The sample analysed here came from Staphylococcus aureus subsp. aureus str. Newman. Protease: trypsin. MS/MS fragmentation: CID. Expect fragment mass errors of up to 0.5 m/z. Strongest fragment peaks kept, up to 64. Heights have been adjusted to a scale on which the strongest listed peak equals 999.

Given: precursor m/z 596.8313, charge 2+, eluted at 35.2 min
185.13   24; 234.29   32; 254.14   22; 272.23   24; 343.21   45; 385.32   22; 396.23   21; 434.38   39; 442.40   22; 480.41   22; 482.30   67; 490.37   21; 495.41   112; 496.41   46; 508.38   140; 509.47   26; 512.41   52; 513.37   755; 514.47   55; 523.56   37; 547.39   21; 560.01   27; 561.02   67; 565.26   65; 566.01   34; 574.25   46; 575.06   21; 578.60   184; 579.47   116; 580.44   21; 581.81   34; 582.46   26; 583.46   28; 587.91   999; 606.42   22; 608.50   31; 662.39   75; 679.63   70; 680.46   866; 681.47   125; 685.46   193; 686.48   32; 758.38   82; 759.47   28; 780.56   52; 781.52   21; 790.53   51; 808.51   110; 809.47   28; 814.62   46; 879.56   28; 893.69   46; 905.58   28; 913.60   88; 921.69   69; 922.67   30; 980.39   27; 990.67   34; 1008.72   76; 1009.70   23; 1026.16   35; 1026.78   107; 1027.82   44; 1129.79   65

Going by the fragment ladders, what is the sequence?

The uncharged mass of the precursor at m/z 596.8313 (2+) is 1191.648 Da.

y series | from C-terminus | start H2O + H+ (19.018):
y 185.13: +166.11 = an open gap
y 272.23: +87.10 = S
y 385.32: +113.09 = L/I
y 513.37: +128.05 = K/Q
y 685.46: +172.09 = a gap that fits A + T, or D + G (order open)
y 814.62: +129.16 = E
y 913.60: +98.98 = V
y 1026.78: +113.18 = L/I
Gap from the last y ion to MH+: 165.88 = an open gap

Reading from the N-terminal end, the b series starts at a proton (1.007):
b 508.38: +507.37 = an open gap
b 680.46: +172.08 = a gap that fits A + T, or D + G (order open)
b 808.51: +128.05 = K/Q
b 921.69: +113.18 = L/I
How far from the last b ion to MH+ minus water? 252.95 = a gap that fits P + R (order open)

Partial sequence: <165.88>LVE<172.08>(K/Q)LS<166.11>. Each L may be isoleucine.

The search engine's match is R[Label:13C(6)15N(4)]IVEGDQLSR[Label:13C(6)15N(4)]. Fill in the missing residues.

R[Label:13C(6)15N(4)] weighs 166.109, for the gap of 165.88.
GD weighs 172.048, for the gap of 172.08.
R[Label:13C(6)15N(4)] weighs 166.109, for the gap of 166.11.
Peptide mass: 1191.647 Da (calculated).

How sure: 99%
Matched peaks: y1 at 185.13, y2 at 272.23, y3 at 385.32, a4 at 480.41, b4-H2O at 490.37, y4-H2O at 495.41, b4 at 508.38, b4 iso1 at 509.47, y4 at 513.37, y4 iso1 at 514.47, b5-H2O at 547.39, precursor-H2O++ at 587.91, b6-H2O at 662.39, b6 at 680.46, b6 iso1 at 681.47, y6 at 685.46, y6 iso1 at 686.48, a7 at 780.56, b7-H2O at 790.53, b7 at 808.51, b7 iso1 at 809.47, y7 at 814.62, y8 at 913.60, b8 at 921.69, b8 iso1 at 922.67, b9-H2O at 990.67, y9 at 1026.78, y9 iso1 at 1027.82